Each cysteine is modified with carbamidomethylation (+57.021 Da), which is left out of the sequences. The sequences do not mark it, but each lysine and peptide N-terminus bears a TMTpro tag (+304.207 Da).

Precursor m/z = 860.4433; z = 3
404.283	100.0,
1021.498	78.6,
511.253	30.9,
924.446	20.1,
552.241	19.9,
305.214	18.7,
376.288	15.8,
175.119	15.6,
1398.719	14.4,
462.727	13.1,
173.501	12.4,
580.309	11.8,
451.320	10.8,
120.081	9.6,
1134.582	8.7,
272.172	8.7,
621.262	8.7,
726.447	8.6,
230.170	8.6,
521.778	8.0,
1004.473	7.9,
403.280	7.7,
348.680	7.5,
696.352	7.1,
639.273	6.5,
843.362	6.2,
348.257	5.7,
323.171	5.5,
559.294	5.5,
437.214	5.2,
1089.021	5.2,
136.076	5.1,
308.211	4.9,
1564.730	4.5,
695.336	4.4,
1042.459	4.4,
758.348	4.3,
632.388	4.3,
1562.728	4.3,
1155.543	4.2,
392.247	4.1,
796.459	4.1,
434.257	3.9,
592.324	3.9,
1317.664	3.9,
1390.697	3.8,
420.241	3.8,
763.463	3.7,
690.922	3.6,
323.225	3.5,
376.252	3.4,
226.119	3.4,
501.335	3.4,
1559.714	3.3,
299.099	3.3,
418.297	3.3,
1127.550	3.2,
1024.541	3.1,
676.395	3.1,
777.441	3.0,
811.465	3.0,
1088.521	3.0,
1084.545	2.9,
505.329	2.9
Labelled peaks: 175.12 y1 +R, 559.29 y4 +QQQ, 696.35 y5 +H, 348.68 y5++, 924.45 y7 +PM, 462.73 y7++, 1021.50 y8 +P, 511.25 y8++, 1134.58 y9 +L, 1390.70 y12 +GAQ, 1088.52 y19++, 404.28 b1 +V, 501.34 b2 +P, 726.45 b4 +PQ, 1317.66 b10, 1004.47 y8-NH3, 1024.54 b7-H2O, 376.29 a1, 226.12 int. PQ, 323.17 int. PPQ, 437.21 int. PPQN, 552.24 int. PPQND, 639.27 int. PPQNDS, 120.08 imm(F), 305.21 tag ion, 1089.02 y19++ M+1
Call: VPPQNDSFGAQLPPMHQQQR, firm
Modified residues: only the fixed ones
Chemical formula: C106[13C]7H176N32[15N]2O33S
Theoretical neutral mass: 2578.3035 Da
Error: +1.8 ppm
Matched intensity: 67%
Bond coverage: 11 of 19
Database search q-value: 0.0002
Protein's organism: Rattus norvegicus

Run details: Sample source (organism): Rattus norvegicus. Experimental condition: material: whole brain. Digest: trypsin. Mass spectrometer Orbitrap Fusion, fragmentation HCD.